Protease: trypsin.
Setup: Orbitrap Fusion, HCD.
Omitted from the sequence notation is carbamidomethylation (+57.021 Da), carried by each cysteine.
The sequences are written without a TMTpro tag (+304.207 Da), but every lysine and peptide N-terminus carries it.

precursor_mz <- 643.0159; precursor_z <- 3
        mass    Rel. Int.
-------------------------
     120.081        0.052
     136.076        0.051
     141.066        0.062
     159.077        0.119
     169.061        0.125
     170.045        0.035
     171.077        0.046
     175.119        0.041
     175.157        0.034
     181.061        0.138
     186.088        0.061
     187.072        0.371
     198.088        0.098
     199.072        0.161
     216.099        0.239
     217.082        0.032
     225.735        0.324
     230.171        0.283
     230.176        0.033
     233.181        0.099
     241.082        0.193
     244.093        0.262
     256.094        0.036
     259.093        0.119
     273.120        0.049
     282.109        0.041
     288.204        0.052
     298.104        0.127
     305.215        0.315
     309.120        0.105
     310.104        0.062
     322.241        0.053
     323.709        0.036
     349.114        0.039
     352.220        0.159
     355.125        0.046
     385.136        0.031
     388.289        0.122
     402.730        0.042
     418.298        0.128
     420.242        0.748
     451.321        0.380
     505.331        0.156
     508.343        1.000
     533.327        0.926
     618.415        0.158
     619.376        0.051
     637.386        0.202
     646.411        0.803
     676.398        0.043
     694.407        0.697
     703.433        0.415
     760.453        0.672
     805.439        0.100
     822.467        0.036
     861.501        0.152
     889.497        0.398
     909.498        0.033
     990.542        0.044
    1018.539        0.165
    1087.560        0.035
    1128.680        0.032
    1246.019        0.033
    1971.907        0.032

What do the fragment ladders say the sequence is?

Precursor m/z 643.0159 at 3+ works out to 1926.026 Da neutral mass.

Beginning at water plus a proton (19.018), read the y ions from the C-terminus:
y1 451.321: +432.303 = K(+304.21)
y2 508.343: +57.022 = G
y3 637.386: +129.043 = E
y4 694.407: +57.021 = G
y5 822.467: +128.060 = Q
y6 909.498: +87.031 = S
Spacing between the final y ion and MH+: 1017.54 = a gap (residues unknown)

Start at 1.007 (a proton) and follow the b series from the N-terminus:
b1 420.242: +419.235 = D with the terminal +304.21
b2 533.327: +113.085 = L/I
b3 646.411: +113.084 = L/I
b4 703.433: +57.022 = G
b5 760.453: +57.020 = G
b6 889.497: +129.044 = E
b7 1018.539: +129.042 = E

The peptide DLLGGEESQGEGK is the match, with a theoretical mass of 1926.019 Da. Note that the steps do not separate L from I.

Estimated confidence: 0.99
Identified fragments: GE-28 internal (159.077), GE-18 internal (169.061), QG internal (186.088), GE internal (187.072), SQ-18 internal (198.088), ES-18 internal (199.072), SQ internal (216.099), ES internal (217.082), EE-18 internal (241.082), GGE internal (244.093), EE internal (259.093), SQG internal (273.120), intact tag (305.215), y5-18(2+) (402.730), b1 (420.242), y1 (451.321), a2 (505.331), y2 (508.343), b2 (533.327), a3 (618.415), y3-18 (619.376), y3 (637.386), b3 (646.411), y4-18 (676.398), y4 (694.407), b4 (703.433), b5 (760.453), y5-17 (805.439), y5 (822.467), a6 (861.501), b6 (889.497), y6 (909.498), a7 (990.542), b7 (1018.539), b8-18 (1087.560)